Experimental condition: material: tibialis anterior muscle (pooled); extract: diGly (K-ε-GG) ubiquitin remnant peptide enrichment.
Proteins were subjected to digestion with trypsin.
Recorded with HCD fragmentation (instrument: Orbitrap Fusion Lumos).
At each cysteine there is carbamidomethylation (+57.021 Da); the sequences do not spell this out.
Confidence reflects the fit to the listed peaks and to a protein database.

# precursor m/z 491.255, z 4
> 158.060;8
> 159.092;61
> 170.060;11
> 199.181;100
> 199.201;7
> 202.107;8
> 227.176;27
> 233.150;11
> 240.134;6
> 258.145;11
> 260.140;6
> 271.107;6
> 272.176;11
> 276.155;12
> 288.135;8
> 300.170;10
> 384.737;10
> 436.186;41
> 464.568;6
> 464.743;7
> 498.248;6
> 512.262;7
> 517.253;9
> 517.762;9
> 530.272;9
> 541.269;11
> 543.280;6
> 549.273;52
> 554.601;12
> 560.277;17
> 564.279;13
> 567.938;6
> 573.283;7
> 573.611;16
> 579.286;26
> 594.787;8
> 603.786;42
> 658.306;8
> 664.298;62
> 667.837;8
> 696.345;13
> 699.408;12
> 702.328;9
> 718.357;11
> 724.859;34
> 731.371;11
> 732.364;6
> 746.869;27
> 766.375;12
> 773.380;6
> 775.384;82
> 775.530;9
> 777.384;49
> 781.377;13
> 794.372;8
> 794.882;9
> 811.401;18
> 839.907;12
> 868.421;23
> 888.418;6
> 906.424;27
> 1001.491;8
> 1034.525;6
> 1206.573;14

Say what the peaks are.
[(199.181, "a(2)"), (775.384, "y(12)^2"), (664.298, "y(5)"), (159.092, "imm W"), (549.273, "y(4)"), (777.384, "y(6)"), (603.786, "y(10)^2"), (436.186, "y(3)"), (724.859, "y(11)^2"), (906.424, "y(7)"), (227.176, "b(2)"), (579.286, "y(13)^3"), (868.421, "y(13)^2"), (1206.573, "y(10)"), (276.155, "y(2)"), (766.375, "y(12)-18^2"), (272.176, "internal IW-28"), (258.145, "y(2)-18"), (300.170, "internal IW"), (517.762, "y(8)^2"), (517.253, "y(12)^3"), (530.272, "internal WTK(gg)"), (288.135, "internal WT"), (594.787, "y(10)-18^2"), (464.743, "b(7)^2"), (512.262, "internal WTK(gg)-18"), (1034.525, "y(8)"), (888.418, "y(7)-18"), (260.140, "internal WT-28")]

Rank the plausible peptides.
{"IIWTK(gg)GDKELDLCEK": "99%"}

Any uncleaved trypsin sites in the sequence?
The peptide has 1, after K8.

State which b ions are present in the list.
b2 and b7.

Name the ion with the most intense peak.
The peak at m/z 199.181 belongs to a(2), i.e. the first 2 residues (II), charge 1+, minus CO.